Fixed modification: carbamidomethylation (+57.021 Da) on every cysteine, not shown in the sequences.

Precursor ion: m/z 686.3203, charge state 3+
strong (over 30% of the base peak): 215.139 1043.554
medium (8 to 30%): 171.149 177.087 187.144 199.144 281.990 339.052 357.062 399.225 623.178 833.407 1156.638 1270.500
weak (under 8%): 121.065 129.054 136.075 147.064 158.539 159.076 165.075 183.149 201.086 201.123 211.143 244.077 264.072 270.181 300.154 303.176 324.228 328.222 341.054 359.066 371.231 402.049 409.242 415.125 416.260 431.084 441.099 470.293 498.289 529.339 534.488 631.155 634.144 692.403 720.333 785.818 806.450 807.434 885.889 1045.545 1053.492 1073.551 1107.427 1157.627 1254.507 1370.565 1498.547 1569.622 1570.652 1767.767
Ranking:
  VVAEVYDQERFDNSDLSA	90%
Mods: none; Theoretical neutral mass: 2055.9385 Da; Explained intensity: 19%; Backbone bonds with an ion: 6 of 17; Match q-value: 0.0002
Annotated peaks: Y immonium at 136.08, y2-H2O at 159.08, a2 at 171.15, y2 at 177.09, b2 at 199.14, b3 at 270.18, a4 at 371.23, b4 at 399.23, a5 at 470.29, b5 at 498.29, b15 at 1767.77

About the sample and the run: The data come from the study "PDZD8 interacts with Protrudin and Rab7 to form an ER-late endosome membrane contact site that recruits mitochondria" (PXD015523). Sample: Homo sapiens. The study identifies interaction partners of the ER protein PDZD8 and of Protrudin (ZFYVE27) to characterise an ER–late endosome membrane contact site. Endogenous proteins were immunoprecipitated from crosslinked HCT116 cells with anti-PDZD8 or anti-Protrudin antibodies, or without antibody as control, in three biological replicates each, and analysed by label-free mass spectrometry. Conditions of this sample: strain: HCT116; material: cells; treatment: DSP crosslinking; extract: immunoprecipitation, on-bead tryptic digest. Digested with trypsin. MS/MS acquired on Q Exactive Plus. Multiply charged fragments may be listed at their singly charged m/z, since the data were charge-deconvoluted.